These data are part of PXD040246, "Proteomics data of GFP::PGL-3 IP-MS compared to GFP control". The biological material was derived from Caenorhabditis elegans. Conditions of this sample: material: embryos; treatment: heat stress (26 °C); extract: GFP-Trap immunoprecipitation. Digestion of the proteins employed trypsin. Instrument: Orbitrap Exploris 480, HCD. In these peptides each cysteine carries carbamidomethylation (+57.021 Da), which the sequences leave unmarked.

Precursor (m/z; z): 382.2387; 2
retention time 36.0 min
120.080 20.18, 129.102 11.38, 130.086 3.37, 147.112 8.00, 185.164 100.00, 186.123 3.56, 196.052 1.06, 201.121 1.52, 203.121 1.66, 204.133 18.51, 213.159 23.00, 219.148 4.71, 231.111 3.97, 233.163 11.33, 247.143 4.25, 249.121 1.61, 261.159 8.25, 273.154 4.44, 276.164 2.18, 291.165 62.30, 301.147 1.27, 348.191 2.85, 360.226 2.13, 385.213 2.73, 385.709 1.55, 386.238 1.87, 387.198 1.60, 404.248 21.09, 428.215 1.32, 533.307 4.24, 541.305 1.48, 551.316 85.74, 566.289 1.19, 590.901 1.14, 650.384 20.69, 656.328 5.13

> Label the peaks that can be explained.
y1 = 147.112 | y2 = 204.133 | y3 = 291.165 | y4 = 404.248 | y5 = 551.316 | y5^2 = 276.164 | y6 = 650.384 | b2 = 213.159 | b3 = 360.226 | y1-H2O = 129.102 | y1-NH3 = 130.086 | y2-H2O = 186.123 | y3-H2O = 273.154 | y4-H2O = 386.238 | y5-H2O = 533.307 | a2 = 185.164 | internal-LS = 201.121 | internal-VF-CO = 219.148 | internal-FL-CO = 233.163 | internal-VF = 247.143 | internal-FL = 261.159 | internal-FLS = 348.191 | immonium F = 120.080

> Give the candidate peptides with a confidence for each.
LVFLSGK, 99%

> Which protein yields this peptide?
Coronin-7 (pod-1, K8ESK9), residues 320 to 326.

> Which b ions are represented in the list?
b2 and b3.